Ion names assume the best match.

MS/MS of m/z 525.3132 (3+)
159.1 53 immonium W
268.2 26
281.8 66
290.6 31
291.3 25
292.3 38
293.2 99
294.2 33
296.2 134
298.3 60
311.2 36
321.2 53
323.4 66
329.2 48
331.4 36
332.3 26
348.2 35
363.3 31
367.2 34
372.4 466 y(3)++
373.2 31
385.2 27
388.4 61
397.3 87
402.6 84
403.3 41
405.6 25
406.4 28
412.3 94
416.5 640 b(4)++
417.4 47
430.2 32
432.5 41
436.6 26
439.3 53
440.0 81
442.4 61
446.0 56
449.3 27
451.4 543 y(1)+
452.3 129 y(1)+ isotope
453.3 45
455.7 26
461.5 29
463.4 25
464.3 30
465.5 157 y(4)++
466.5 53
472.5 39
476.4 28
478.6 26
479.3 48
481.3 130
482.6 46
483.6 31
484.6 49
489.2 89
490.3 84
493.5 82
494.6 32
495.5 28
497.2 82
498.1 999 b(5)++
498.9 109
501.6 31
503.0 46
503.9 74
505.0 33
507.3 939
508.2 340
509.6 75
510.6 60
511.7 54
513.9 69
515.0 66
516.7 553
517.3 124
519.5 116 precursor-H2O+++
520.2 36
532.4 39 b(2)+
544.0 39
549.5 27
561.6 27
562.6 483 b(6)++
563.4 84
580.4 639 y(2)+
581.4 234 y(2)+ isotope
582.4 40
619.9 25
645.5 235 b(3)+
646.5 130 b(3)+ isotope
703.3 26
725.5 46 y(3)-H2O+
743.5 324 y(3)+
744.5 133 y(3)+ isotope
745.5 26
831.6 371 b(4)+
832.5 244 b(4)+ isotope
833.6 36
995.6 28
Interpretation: (+304.21)-VQLWYEK(+304.21)
Estimated probability: 90%
Mods: a TMTpro tag on the N-terminus and a TMTpro tag on K7 | Elemental formula: C63[13C]14H118N12[15N]4O18 | Precursor mass error: +1.1 ppm | Intensity explained: 51% | Stretches of unproven order: V1-Q2

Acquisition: Organism: Drosophila melanogaster. Streptavidin pull-down of biotinylated proteins from larval brains, on-bead LysC/trypsin digestion, TMTpro labelling, high-pH reversed-phase fractionation; nanoLC C18 on Orbitrap Fusion Lumos, data-dependent SPS-MS3 reporter quantitation. Experimental condition: material: larval brain; extract: streptavidin pull-down of biotinylated proteins. Digestion protease: trypsin. Fragmentation was carried out by CID, with Orbitrap Fusion Lumos as the instrument. MS2 resolution: low (0.5 m/z tolerance).